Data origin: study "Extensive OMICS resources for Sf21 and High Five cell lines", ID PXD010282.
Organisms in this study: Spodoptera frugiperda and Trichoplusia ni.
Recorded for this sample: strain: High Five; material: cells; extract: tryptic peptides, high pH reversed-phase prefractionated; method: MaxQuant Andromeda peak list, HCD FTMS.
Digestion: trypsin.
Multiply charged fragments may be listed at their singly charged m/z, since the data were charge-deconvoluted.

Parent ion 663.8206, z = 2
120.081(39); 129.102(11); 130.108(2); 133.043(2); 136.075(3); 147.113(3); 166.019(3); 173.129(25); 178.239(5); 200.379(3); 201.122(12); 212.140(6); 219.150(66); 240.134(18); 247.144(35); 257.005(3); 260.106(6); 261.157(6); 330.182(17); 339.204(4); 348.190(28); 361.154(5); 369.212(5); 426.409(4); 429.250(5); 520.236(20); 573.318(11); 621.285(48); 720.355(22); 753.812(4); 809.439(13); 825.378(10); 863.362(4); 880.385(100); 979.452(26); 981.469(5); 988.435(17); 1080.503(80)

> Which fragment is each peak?
imm(F) at 120.081 | y1-H2O at 129.102 | imm(C(cam)) at 133.043 | y1 at 147.113 | internal-VT-CO at 173.129 | internal-VT at 201.122 | a2 at 219.150 | b2 at 247.144 | internal-VC(cam) at 260.106 | y2 at 261.157 | b3-H2O at 330.182 | b3 at 348.190 | internal-TVC(cam) at 361.154 | b4-H2O at 429.250 | y5 at 520.236 | y6 at 621.285 | y7 at 720.355 | y8-NH3 at 863.362 | y8 at 880.385 | b9 at 979.452 | y10 at 1080.503

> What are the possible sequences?
* FVTVC(cam)VTGDSNK: high

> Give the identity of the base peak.
m/z 880.385 is y8: the last 8 residues (CVTGDSNK), charge 1+.

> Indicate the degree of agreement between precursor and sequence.
Taking 663.8216 as the calculated m/z, the error equals -1.4 ppm.